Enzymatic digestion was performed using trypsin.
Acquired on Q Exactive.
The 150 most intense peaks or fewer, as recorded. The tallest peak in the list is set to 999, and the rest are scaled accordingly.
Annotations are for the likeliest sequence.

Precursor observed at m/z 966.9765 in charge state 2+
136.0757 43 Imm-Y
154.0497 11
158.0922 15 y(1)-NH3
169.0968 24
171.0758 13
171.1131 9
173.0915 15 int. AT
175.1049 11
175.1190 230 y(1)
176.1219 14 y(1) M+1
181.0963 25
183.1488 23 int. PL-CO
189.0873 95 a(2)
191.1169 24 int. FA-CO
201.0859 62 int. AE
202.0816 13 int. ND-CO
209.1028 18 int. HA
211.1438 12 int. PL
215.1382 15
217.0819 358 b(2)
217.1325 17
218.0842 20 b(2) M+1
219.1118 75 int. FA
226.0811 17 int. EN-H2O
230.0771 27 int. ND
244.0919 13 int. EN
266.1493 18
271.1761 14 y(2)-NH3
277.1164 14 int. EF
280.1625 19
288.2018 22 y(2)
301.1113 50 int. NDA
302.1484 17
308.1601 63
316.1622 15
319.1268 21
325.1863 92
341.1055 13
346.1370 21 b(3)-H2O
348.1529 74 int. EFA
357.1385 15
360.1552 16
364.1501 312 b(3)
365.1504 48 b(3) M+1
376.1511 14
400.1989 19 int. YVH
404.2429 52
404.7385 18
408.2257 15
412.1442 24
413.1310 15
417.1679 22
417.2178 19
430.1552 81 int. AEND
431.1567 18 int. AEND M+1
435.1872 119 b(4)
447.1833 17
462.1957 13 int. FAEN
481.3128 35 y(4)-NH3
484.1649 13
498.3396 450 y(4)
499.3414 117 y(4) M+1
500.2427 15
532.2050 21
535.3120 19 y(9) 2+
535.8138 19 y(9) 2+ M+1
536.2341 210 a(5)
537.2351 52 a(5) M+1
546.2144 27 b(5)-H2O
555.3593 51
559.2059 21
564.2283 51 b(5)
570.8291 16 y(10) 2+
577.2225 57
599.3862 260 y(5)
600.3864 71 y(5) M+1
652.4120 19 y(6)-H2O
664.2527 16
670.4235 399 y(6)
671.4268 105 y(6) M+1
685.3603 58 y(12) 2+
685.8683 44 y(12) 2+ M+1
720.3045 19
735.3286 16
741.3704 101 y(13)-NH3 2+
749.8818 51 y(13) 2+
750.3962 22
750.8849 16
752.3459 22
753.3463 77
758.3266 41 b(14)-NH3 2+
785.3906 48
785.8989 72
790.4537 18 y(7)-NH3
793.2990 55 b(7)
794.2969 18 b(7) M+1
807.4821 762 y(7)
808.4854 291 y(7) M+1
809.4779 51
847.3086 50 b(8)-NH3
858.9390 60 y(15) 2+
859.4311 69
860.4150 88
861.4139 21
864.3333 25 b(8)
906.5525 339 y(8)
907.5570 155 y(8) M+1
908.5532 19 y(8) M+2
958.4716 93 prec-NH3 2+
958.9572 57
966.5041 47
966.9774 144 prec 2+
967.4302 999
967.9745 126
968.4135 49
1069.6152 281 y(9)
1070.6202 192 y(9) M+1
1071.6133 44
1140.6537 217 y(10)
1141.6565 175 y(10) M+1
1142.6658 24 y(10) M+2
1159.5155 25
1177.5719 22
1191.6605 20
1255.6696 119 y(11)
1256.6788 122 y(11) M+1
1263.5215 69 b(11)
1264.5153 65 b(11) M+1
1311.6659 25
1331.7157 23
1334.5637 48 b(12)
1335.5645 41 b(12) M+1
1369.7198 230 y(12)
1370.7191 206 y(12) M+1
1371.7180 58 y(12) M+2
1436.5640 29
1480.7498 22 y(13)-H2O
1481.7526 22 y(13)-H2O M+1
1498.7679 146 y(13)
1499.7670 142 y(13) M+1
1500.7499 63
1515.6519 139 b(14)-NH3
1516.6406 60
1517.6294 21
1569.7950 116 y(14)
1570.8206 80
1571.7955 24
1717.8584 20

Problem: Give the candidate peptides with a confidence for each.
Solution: SEFAENDAYVHATPLIR
Posterior probability: 99%

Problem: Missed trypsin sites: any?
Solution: No missed cleavages.